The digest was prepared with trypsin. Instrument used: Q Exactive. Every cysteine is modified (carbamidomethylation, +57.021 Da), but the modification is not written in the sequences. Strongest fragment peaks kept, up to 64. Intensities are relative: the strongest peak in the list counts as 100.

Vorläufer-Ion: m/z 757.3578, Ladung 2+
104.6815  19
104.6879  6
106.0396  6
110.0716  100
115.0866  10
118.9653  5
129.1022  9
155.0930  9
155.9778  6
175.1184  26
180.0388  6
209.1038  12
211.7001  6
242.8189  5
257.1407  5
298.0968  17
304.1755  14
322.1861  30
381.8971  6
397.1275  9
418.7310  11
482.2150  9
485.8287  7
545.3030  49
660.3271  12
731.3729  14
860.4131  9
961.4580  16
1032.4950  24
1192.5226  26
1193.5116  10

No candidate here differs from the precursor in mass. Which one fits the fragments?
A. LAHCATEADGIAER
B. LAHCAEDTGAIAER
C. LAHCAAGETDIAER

Candidate A: LAHCATEADGIAER. Matching the b and y ions to the spectrum gives 10 for A, 6 for B and 6 for C.

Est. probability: 0.99
Marked peaks: [(175.1184, "y1"), (545.3030, "y5"), (660.3271, "y6"), (731.3729, "y7"), (860.4131, "y8"), (961.4580, "y9"), (1032.4950, "y10"), (1192.5226, "y11"), (322.1861, "b3"), (482.2150, "b4"), (304.1755, "b3-H2O"), (209.1038, "AH internal"), (298.0968, "HC internal"), (110.0716, "imm(H)")]